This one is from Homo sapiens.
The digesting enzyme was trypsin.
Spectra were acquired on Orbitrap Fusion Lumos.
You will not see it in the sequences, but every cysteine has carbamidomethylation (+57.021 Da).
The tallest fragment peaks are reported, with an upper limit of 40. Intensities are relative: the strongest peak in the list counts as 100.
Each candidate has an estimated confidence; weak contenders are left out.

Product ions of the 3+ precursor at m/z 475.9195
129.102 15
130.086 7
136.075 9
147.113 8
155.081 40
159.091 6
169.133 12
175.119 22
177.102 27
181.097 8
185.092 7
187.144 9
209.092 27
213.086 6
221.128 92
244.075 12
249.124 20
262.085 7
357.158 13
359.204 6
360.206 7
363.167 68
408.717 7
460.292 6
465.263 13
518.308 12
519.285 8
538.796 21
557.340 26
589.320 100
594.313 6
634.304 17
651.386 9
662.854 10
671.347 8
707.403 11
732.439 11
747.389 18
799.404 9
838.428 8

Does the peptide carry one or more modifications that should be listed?
No reportable modification.

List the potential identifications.
TFTFLQEEVRR [99%]

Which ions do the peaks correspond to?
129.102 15 ?
130.086 7 ?
136.075 9 ?
147.113 8 ?
155.081 40 ?
159.091 6 ?
169.133 12 ?
175.119 22 y1
177.102 27 ?
181.097 8 ?
185.092 7 ?
187.144 9 ?
209.092 27 ?
213.086 6 ?
221.128 92 a2
244.075 12 ?
249.124 20 b2
262.085 7 ?
357.158 13 ?
359.204 6 ?
360.206 7 ?
363.167 68 ?
408.717 7 y6²⁺
460.292 6 ?
465.263 13 y7²⁺
518.308 12 ?
519.285 8 ?
538.796 21 y8²⁺
557.340 26 ?
589.320 100 y9²⁺
594.313 6 ?
634.304 17 ?
651.386 9 ?
662.854 10 y10²⁺
671.347 8 y5-NH3
707.403 11 ?
732.439 11 ?
747.389 18 ?
799.404 9 y6-NH3
838.428 8 ?